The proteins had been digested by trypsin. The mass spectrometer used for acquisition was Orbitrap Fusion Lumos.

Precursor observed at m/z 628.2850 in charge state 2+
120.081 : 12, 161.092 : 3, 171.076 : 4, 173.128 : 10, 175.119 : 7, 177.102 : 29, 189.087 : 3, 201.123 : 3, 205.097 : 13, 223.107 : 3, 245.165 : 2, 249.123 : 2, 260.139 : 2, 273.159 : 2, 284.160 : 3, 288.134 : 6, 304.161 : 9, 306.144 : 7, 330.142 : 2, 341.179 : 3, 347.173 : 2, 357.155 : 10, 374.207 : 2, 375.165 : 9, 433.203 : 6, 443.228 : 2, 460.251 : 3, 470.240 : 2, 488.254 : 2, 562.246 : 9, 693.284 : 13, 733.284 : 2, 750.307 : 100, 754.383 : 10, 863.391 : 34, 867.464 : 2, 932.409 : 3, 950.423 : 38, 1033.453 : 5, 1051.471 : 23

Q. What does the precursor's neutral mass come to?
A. 1254.555 Da, i.e. (m/z − 1.00728) × 2.

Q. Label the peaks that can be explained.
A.
y1+ 175.119
y2+ 304.161
y3+ 433.203
y4+ 562.246
y5+ 693.284
y6+ 750.307
y7+ 863.391
y8+ 950.423
y9+ 1051.471
b2+ 205.097
b3+ 306.144
y6-NH3+ 733.284
y8-H2O+ 932.409
y9-H2O+ 1033.453
b3-H2O+ 288.134
b4-H2O+ 375.165
b5-H2O+ 488.254
a2+ 177.102
internal TS-CO 161.092
internal TS-H2O 171.076
internal SL-CO 173.128
internal TS 189.087
internal SL 201.123
internal FT 249.123
Imm-F 120.081

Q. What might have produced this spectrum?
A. GFTSLGMEEER (99%)

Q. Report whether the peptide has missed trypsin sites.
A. None.

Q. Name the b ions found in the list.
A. b2 and b3.

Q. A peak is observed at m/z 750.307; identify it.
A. m/z 750.307 is y6+: the last 6 residues (GMEEER), charge 1+.

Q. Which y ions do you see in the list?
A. y1, y2, y3, y4, y5, y6, y7, y8 and y9.